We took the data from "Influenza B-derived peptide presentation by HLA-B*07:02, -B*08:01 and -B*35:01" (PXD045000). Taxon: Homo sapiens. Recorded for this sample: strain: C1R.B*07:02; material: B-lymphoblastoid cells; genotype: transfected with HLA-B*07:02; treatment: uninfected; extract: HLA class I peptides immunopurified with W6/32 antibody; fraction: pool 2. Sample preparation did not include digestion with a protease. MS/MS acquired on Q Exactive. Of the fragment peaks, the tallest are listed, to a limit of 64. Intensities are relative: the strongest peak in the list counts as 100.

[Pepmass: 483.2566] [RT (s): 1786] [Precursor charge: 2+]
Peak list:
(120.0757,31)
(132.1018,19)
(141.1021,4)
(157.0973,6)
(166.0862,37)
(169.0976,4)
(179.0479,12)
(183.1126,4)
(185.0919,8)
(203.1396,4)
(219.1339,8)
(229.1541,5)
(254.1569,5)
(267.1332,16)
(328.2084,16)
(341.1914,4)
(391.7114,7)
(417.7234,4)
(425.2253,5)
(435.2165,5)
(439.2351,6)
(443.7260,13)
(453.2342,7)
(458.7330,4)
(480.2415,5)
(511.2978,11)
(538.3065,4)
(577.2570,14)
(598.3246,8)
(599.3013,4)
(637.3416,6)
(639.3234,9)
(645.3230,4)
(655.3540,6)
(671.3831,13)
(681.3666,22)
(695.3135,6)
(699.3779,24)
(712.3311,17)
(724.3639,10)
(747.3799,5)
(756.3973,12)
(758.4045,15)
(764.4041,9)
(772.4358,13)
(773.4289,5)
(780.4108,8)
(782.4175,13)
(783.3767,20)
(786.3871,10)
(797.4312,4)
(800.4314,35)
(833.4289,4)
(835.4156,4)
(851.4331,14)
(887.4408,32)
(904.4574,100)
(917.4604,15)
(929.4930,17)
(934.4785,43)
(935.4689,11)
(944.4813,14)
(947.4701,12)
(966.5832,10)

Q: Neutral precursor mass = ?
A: The m/z less the proton mass (1.00728), all multiplied by 2, is 964.499 Da.

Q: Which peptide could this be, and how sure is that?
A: SPRAVSTTF - 0.99

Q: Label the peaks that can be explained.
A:
  157.10 a2
  166.09 y1
  185.09 b2
  267.13 y2
  341.19 b3
  391.71 b8-H2O(2+)
  511.30 b5
  598.32 b6
  671.38 a7
  681.37 b7-H2O
  699.38 b7
  782.42 b8-H2O
  800.43 b8

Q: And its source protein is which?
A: Disco-interacting protein 2 homolog B (DIP2B, Q9P265), residues 1308 to 1316.

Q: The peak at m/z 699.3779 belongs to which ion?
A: m/z 699.3779 is assigned as b7, that is, the first 7 residues (SPRAVST), charge 1+.

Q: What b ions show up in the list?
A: b2, b3, b5, b6, b7 and b8.

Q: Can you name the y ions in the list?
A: y1 and y2.